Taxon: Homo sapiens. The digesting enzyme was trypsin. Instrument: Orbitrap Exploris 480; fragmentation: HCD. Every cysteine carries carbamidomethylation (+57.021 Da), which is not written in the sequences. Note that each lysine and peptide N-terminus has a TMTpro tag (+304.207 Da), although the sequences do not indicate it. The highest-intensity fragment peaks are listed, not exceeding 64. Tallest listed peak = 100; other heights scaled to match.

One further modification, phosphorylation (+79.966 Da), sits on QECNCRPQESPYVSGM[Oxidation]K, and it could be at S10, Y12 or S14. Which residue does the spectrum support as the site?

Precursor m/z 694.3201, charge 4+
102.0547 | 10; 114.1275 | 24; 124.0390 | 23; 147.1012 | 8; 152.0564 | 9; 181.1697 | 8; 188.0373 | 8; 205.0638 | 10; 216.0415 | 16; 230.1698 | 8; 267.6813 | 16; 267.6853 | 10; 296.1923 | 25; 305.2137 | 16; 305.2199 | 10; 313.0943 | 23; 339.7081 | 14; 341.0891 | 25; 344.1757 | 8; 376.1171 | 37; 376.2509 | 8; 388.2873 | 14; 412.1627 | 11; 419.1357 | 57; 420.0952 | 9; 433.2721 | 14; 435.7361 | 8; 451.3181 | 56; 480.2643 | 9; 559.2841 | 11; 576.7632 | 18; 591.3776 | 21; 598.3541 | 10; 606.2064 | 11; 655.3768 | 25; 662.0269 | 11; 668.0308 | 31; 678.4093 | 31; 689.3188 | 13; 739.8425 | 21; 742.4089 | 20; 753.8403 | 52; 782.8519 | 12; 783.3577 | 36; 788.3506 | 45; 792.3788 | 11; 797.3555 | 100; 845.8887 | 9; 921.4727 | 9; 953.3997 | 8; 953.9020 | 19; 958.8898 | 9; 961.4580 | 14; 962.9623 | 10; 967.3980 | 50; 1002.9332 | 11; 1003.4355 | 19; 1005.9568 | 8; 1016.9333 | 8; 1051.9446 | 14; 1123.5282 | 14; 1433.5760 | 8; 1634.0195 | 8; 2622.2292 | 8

b10++ at 797.3555 and b11++ at 845.8887 can be explained by Y12 but not by S10. Checked against y4 at 742.4089, b12++ at 967.3980 and b13++ at 1016.9333: Y12 fits, no fit for S14. The modified site is Y12, giving QECNCRPQESPY[Phospho]VSGM[Oxidation]K.

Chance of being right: 98%
Peak identities:
- 451.3181: y1
- 598.3541: y2
- 655.3768: y3
- 742.4089: y4
- 433.2721: b1
- 576.7632: b6++
- 689.3188: b8++
- 753.8403: b9++
- 797.3555: b10++
- 845.8887: b11++
- 967.3980: b12++
- 1016.9333: b13++
- 591.3776: y3-CH4SO
- 678.4093: y4-CH4SO
- 788.3506: b10-H2O++
- 958.8898: b12-NH3++
- 102.0547: imm. E
- 216.0415: imm. Y(ph)
- 305.2137: cleaved tag